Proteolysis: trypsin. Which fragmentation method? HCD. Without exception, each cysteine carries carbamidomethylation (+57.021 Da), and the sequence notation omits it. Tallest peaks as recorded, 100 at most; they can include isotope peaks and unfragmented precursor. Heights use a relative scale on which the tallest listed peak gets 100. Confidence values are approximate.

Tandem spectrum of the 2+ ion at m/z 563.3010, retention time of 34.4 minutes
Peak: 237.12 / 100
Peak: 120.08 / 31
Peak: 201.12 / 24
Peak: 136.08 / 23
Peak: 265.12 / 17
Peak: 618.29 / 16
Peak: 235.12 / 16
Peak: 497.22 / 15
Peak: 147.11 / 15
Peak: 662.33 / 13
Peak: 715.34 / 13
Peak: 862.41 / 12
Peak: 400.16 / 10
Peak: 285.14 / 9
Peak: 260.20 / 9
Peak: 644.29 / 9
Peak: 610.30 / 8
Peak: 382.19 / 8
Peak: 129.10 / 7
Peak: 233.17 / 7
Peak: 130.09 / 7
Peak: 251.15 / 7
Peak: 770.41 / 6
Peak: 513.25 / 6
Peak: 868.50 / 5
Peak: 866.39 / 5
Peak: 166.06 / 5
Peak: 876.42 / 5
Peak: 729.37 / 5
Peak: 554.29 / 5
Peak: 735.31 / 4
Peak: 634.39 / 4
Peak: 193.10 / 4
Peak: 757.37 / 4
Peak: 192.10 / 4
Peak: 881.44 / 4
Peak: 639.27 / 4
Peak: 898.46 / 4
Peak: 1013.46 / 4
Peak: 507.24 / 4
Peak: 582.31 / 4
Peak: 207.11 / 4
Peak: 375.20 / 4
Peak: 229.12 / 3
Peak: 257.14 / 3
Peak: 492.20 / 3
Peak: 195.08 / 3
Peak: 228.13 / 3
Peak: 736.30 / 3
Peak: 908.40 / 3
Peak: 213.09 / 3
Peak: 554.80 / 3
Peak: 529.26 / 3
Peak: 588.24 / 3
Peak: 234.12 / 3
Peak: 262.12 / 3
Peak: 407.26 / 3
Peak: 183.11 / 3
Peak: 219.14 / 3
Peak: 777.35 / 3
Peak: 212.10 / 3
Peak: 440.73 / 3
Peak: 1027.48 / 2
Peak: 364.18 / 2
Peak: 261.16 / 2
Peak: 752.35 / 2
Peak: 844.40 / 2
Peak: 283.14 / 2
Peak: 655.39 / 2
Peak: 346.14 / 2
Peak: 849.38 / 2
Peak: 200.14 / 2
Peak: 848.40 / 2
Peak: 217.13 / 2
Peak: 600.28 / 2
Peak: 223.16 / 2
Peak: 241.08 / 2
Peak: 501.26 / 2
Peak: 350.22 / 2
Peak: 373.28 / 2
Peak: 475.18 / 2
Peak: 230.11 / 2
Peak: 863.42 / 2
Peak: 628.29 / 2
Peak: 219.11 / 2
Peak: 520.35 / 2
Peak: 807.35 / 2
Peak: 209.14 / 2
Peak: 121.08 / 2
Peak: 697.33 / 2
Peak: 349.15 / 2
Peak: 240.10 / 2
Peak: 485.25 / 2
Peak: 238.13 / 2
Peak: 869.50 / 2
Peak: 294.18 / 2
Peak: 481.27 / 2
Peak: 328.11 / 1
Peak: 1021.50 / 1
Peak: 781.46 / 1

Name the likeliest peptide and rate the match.
QESFNFLLK (prob. 99%)

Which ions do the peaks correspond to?
147.11 (y1); 260.20 (y2); 373.28 (y3); 520.35 (y4); 634.39 (y5); 781.46 (y6); 868.50 (y7); 129.10 (y1-18); 130.09 (y1-17); 240.10 (b2-18); 241.08 (b2-17); 328.11 (b3-17); 475.18 (b4-17); 588.24 (b5-18); 735.31 (b6-18); 848.40 (b7-18); 849.38 (b7-17); 230.11 (a2); 554.29 (precursor-18^2); 120.08 (immonium F); 121.08 (immonium F+i); 869.50 (y7+i)
Probable co-eluting peptide: LHVDPENFR [z=2] - 251.15 (b2); 350.22 (b3); 662.33 (y5); 777.35 (y6); 876.42 (y7)